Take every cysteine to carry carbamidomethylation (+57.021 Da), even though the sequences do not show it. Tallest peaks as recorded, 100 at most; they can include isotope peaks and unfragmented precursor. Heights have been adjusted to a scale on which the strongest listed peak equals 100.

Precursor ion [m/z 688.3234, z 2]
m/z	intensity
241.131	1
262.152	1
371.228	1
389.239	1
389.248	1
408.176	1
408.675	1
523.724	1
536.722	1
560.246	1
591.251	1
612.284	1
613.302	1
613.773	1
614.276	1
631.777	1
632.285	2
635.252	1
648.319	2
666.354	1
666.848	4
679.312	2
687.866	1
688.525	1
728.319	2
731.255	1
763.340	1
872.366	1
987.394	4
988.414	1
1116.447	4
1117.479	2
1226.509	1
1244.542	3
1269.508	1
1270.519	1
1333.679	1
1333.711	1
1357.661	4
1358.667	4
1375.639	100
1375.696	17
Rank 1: TRPEEDSGDEKL
Conf.: 0.90
Calculated monoisotopic mass: 1374.6263 Da
Precursor error: +4.3 ppm
Bond coverage: 7 of 11
Residues whose order the peaks leave open: T1-E5
Peaks accounted for:
| m/z | ion |
|---|---|
| 241.131 | b2-17 |
| 371.228 | y3-18 |
| 389.239 | y3 |
| 408.176 | b7^2 |
| 613.302 | b5 |
| 613.773 | b11-18^2 |
| 614.276 | b11-18^2 M+1 |
| 648.319 | y6 |
| 679.312 | prec-18^2 |
| 728.319 | b6 |
| 763.340 | y7 |
| 872.366 | b8 |
| 987.394 | b9 |
| 1116.447 | b10 |
| 1226.509 | b11-18 |
| 1244.542 | b11 |
| 1375.639 | prec |

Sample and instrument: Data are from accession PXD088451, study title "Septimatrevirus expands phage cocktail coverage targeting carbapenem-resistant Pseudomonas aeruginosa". Peptides were produced with trypsin as the protease. Mass spectrometer used: timsTOF HT.